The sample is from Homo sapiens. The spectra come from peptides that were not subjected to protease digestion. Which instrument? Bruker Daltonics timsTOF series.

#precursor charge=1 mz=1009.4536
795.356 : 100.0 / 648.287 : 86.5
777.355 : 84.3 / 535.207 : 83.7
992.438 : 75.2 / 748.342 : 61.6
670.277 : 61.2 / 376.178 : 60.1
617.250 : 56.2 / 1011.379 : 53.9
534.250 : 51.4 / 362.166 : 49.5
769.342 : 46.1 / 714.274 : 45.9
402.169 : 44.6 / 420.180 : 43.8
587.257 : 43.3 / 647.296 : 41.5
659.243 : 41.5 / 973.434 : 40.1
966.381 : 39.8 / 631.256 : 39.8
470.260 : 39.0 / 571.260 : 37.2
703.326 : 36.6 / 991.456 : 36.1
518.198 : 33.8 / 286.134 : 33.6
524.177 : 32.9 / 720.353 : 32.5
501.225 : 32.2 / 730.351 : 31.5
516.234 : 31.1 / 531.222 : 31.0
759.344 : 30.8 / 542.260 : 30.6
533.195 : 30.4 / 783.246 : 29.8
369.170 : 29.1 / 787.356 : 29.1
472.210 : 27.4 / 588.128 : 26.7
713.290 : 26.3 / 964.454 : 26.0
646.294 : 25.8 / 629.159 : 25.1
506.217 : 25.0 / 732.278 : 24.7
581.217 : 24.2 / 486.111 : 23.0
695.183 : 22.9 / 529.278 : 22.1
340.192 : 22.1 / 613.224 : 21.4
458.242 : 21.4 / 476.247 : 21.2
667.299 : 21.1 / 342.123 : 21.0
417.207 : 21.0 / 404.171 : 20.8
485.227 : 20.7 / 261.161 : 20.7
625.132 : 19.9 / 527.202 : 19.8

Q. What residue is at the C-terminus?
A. W = tryptophan.

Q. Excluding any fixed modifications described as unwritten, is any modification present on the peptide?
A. No.

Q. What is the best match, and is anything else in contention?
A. DVFLDGTGW (prob. 99%)

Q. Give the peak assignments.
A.
- 286.134: int(LDG)
- 362.166: b3
- 376.178: int(FLD)
- 402.169: y4-H2O
- 420.180: y4
- 535.207: y5
- 647.296: b6
- 648.287: y6
- 720.353: a7
- 748.342: b7
- 777.355: y7-H2O
- 787.356: b8-H2O
- 795.356: y7